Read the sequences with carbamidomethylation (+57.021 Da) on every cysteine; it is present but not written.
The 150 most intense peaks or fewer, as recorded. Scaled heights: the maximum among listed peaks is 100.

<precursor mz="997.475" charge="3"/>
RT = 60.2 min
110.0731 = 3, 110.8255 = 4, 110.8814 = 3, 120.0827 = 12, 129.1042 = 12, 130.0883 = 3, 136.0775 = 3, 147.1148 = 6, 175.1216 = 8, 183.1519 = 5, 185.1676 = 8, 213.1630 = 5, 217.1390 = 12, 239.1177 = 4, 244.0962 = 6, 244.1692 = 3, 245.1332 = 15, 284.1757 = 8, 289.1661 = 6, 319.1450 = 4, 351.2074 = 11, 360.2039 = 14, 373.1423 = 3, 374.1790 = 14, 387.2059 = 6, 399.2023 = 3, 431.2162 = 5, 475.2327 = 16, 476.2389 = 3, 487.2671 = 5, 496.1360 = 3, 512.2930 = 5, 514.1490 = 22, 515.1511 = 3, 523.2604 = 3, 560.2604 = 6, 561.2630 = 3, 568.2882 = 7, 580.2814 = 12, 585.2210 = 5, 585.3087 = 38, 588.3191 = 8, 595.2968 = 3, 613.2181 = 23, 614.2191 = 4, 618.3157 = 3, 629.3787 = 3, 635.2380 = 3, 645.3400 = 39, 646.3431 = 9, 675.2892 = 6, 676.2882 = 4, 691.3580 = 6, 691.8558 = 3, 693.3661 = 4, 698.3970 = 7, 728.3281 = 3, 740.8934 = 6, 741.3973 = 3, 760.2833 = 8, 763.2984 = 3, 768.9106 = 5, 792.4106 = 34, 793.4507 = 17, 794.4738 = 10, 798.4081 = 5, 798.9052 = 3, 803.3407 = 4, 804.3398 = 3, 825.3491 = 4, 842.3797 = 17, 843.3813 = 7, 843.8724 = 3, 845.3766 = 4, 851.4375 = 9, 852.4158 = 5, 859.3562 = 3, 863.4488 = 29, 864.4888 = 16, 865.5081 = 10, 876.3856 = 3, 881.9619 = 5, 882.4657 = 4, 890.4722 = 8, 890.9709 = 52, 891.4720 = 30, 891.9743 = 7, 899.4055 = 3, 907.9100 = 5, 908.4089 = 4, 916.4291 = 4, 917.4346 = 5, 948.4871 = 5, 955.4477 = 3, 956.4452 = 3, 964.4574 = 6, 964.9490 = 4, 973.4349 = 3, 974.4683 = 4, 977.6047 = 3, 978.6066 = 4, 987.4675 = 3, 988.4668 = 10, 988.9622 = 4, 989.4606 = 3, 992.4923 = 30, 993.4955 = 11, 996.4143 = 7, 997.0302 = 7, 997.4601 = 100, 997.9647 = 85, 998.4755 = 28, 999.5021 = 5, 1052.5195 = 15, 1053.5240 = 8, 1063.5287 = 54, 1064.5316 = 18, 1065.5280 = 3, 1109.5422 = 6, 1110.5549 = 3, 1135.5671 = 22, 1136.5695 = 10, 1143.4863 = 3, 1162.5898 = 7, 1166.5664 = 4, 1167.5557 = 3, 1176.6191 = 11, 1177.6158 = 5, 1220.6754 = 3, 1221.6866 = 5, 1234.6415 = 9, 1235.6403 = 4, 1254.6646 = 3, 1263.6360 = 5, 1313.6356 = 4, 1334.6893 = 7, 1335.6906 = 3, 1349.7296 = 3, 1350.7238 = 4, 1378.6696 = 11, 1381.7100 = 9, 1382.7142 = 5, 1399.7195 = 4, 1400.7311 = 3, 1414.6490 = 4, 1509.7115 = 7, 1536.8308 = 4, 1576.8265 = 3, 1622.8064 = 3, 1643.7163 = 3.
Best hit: KYGYDTNPIGGFEEDQLAEAFGLDANR 0.99
Mods: none
Molecular formula: C132H192N34O46
Bond coverage: 18 of 26
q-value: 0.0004
Protein match: Nitroreductase family protein (CKN69_05850, A0A5F0MFJ2)
Residues: 151-177
Organism: Carnobacterium divergens
Observed mass: 2989.403 Da
Identified fragments: 175.1216 y1, 289.1661 y2, 360.2039 y3, 475.2327 y4, 588.3191 y5, 645.3400 y6, 792.4106 y7, 863.4488 y8, 992.4923 y9, 1063.5287 y10, 1176.6191 y11, 728.3281 b6, 842.3797 b7, 1052.5195 b9, 1109.5422 b10, 1166.5664 b11, 1313.6356 b12, 843.8724 b15²⁺, 907.9100 b16²⁺, 964.4574 b17²⁺, 523.2604 y10-H2O²⁺, 825.3491 b7-NH3, 955.4477 b17-H2O²⁺, 373.1423 int. EDQ, 120.0827 immonium F, 136.0775 immonium Y, 476.2389 y4 M+1, 646.3431 y6 M+1, 843.3813 b7 M+1, 908.4089 b16²⁺ M+1, 993.4955 y9 M+1, 1053.5240 b9 M+1, 1064.5316 y10 M+1, 1065.5280 y10 M+2, 1110.5549 b10 M+1, 1177.6158 y11 M+1
Probable co-eluting peptide: GFNVEISNDEFIQLVNR (2+), giving 319.1450 b3, 629.3787 y5, 1334.6893 y11, 1576.8265 y13

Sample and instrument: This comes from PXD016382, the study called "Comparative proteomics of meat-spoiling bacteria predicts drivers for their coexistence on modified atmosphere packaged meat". Sample details: material: bacterial cells; medium: meat simulation medium; time: exponential growth phase. Digest: trypsin. MS/MS on Q Exactive HF-X, fragmentation by HCD.